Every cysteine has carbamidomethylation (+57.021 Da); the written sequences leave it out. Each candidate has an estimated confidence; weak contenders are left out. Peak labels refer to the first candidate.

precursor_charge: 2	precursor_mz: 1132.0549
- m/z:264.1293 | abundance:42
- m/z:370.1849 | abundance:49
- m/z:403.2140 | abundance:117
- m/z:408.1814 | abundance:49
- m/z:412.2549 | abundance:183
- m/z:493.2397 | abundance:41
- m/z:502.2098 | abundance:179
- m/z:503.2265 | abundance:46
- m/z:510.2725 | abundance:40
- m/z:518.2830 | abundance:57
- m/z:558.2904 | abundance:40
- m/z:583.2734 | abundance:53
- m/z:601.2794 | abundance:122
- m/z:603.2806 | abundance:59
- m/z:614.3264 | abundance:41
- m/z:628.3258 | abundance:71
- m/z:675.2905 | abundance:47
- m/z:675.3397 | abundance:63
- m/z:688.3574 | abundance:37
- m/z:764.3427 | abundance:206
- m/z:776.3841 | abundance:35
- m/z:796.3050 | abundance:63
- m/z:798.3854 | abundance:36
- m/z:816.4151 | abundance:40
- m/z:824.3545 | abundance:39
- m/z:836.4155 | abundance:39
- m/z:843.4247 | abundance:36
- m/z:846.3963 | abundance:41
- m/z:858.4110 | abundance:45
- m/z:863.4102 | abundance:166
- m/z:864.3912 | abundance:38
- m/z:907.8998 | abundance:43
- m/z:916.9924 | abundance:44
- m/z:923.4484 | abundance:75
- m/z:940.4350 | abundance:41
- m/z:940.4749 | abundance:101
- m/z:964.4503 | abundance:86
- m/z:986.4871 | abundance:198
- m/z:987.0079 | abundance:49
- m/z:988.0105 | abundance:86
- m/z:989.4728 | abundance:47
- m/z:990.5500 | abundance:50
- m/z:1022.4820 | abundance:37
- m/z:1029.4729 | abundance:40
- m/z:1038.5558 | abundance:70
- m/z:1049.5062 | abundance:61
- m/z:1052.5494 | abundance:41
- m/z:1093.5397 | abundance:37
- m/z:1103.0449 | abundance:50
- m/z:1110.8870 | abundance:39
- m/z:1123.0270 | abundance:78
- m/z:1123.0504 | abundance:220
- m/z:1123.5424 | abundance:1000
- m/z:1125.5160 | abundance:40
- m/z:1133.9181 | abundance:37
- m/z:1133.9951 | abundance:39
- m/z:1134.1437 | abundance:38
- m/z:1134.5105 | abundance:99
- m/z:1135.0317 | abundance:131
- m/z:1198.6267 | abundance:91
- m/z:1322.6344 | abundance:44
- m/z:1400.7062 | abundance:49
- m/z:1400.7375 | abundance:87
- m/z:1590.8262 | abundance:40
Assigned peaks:
264.1293: a2
493.2397: y4-NH3
510.2725: y4
675.3397: b6
858.4110: b8-H2O
986.4871: y18++
1038.5558: y9
1123.0504: parent-H2O++
1123.5424: parent-NH3++
ID: QYKPSASNAFMVCGVLYATR
Chance of being right: 60%
Lower-ranked matches: something else (prob. 40%)
Neutral mass: 2262.095 Da

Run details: The sample derives from Homo sapiens. The sample: material: esophagogastric junction tissue. Enzyme used for proteolysis: trypsin. Analysis was carried out on autoflex.